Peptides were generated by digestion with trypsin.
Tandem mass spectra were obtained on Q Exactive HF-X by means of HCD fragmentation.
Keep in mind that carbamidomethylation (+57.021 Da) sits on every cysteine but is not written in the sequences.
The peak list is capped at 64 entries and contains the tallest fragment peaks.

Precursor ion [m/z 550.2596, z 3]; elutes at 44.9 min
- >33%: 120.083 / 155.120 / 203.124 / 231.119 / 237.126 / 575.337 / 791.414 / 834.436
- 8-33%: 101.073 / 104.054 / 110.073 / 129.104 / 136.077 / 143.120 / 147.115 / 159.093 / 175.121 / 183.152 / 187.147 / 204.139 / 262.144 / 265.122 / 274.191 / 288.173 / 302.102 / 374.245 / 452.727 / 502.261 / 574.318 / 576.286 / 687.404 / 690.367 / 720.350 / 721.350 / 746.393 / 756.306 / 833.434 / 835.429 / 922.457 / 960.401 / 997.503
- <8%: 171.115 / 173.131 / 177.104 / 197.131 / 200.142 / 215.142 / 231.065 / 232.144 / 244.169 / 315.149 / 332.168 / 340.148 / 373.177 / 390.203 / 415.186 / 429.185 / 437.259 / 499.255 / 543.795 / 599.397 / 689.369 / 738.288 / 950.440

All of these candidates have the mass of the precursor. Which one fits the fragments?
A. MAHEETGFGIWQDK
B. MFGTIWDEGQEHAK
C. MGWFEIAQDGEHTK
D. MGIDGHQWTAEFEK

MAHEETGFGIWQDK, option A.

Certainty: confident, 99%
Peaks accounted for: 147.115 [y1], 262.144 [y2], 390.203 [y3], 576.286 [y4], 689.369 [y5], 746.393 [y6], 340.148 [b3], 756.306 [b7], 960.401 [b9], 129.104 [y1-H2O], 373.177 [y3-NH3], 101.073 [imm. Q], 104.054 [imm. M], 110.073 [imm. H], 120.083 [imm. F], 159.093 [imm. W]